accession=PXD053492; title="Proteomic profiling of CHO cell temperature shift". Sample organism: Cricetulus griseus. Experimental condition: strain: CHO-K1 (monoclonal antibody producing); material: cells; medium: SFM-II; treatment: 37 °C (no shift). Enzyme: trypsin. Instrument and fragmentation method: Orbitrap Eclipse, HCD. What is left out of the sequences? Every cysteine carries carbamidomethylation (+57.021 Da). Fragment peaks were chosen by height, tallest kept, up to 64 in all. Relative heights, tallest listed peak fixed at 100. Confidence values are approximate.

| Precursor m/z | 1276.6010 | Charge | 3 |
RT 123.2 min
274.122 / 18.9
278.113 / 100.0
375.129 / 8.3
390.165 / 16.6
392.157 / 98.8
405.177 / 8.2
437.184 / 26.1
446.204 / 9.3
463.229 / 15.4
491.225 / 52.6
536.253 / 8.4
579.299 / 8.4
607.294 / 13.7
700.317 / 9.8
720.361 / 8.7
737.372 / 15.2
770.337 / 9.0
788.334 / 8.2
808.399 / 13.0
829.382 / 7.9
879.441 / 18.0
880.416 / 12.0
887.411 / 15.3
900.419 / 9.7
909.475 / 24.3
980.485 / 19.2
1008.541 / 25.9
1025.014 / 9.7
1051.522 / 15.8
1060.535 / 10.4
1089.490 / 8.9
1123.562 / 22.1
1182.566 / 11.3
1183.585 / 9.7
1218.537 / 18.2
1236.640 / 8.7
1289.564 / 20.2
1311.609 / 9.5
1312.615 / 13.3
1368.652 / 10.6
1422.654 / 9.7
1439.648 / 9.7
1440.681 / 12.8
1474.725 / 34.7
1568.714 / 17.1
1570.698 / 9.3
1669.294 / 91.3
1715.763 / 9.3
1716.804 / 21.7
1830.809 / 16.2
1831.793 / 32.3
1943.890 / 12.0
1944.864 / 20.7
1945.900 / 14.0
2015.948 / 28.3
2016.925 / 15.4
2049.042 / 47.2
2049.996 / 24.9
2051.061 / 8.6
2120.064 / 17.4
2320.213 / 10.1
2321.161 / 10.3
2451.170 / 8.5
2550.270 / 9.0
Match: NYNVPYEPDSVVMAEAPTGVETDLIDVGFTDDVKK - 90%
Intensity explained: 51%; Organism: Cricetulus griseus; Stretches of unproven order: N1-Y2, P5-E7, P8-V11, M13-E15, P17-L24, G28-K35
Peak annotations: b2 (278.113), b3 (392.157), y31++ (1669.294), b4 (491.225), y19 (2049.042), y28++ (1474.725), y9 (1008.541), y8 (909.475), y10 (1123.562), y20 (2120.064), internal PYE (390.165), y20-H2O++ (1051.522), a4 (463.229), b19-H2O (2016.925), y20++ (1060.535), y19++ (1025.014), y24 (2550.270), y11 (1236.640), y23 (2451.170), b3-NH3 (375.129)
Probably mixed in: LCYVALDFEQEMATAASSSSLEK [z=2] - b2 (274.122), b3 (437.184), b4 (536.253), b5 (607.294), y7 (737.372), y8 (808.399), y9 (879.441), y10 (980.485), y12 (1182.566), y13 (1311.609), y15 (1568.714), b13 (1570.698), y17 (1830.809), y18 (1943.890)